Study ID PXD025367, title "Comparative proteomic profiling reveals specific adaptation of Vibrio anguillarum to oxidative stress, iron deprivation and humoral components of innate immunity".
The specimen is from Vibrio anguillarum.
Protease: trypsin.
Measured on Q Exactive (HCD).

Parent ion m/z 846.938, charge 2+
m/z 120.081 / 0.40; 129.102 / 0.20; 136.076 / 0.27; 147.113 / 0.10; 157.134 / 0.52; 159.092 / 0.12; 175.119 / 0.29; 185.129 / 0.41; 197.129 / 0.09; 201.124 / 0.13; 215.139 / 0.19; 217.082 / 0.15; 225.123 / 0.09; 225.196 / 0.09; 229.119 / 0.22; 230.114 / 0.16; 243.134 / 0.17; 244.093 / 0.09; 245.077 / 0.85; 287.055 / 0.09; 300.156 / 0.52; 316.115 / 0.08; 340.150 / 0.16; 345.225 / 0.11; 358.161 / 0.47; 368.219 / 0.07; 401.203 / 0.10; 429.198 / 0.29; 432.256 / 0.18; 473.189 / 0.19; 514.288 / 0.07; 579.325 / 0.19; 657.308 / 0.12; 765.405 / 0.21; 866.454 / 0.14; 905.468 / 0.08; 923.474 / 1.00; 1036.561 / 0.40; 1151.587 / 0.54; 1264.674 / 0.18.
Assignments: y1+ at 175.119 | y3+ at 345.225 | y4+ at 432.256 | y5+ at 579.325 | y6+ at 765.405 | y7+ at 866.454 | y8+ at 923.474 | y9+ at 1036.561 | y10+ at 1151.587 | y11+ at 1264.674 | b2+ at 185.129 | b3+ at 300.156 | b4+ at 429.198 | b6+ at 657.308 | y8-H2O+ at 905.468 | a2+ at 157.134 | a4+ at 401.203 | internal-LD-CO at 201.124 | internal-EL-CO at 215.139 | internal-DE-CO at 217.082 | internal-EL-H2O at 225.123 | internal-LD at 229.119 | internal-EL at 243.134 | internal-DE at 245.077 | internal-LDE-H2O at 340.150 | internal-LDE at 358.161 | internal-DELD at 473.189 | Imm-F at 120.081 | Imm-W at 159.092
Interpretation: ALDELDIGTWFSGLR
Assignment confidence: 99%
Mods: none
Molecular formula: C77H117N19O24
Theoretical neutral mass: 1691.8519 Da
Matched intensity: 87%
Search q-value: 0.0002
Taxon: Vibrio anguillarum
Measured neutral mass: 1691.861 Da